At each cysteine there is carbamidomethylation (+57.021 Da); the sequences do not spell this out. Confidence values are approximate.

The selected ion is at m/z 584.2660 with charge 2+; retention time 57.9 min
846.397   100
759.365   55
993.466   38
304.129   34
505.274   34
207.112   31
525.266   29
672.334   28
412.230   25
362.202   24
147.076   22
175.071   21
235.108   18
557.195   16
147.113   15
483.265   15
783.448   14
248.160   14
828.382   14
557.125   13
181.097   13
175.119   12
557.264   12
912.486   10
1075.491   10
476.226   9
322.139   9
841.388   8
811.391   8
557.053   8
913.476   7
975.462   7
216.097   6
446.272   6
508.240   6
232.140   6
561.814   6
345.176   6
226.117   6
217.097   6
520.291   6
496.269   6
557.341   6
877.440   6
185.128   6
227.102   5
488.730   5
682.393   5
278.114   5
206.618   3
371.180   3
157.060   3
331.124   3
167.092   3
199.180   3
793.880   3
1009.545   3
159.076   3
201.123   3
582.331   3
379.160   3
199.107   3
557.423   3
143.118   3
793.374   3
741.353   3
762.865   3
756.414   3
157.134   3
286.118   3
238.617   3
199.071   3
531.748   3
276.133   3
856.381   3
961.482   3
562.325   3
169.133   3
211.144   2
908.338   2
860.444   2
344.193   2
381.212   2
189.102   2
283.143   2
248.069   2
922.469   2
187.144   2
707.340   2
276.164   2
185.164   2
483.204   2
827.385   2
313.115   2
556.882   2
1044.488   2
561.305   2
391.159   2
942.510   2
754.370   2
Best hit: SSFSSFYNTK, probability 0.90
Modified residues: none; Error: -6.0 ppm; Cleavages seen: 8 of 9; Protein match: 1-acyl-sn-glycerol-3-phosphate acyltransferase beta (AGPAT2, O15120); Observed mass: 1166.517 Da; Stretches of unproven order: none
Peak annotations:
  147.076 a2
  147.113 y1
  157.060 b2-H2O
  175.071 b2
  207.112 int(SF-CO)
  216.097 int(NT)
  217.097 int(SF-H2O)
  235.108 int(SF)
  248.160 y2
  278.114 int(YN)
  304.129 b3-H2O
  322.139 b3
  344.193 y3-H2O
  345.176 y3-NH3
  362.202 y3
  371.180 y6-H2O(2+)
  379.160 int(YNT)
  391.159 b4-H2O
  508.240 y4-NH3
  525.266 y4
  531.748 y9-H2O(2+)
  672.334 y5
  741.353 y6-H2O
  759.365 y6
  828.382 y7-H2O
  846.397 y7
  975.462 y8-H2O
  993.466 y8

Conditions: Organism: Homo sapiens. Conditions of this sample: strain: NB4; material: cells; medium: RPMI-1640; method: label-free nanoLC-MS/MS, Q Exactive, Top10 HCD. Fragmented by HCD.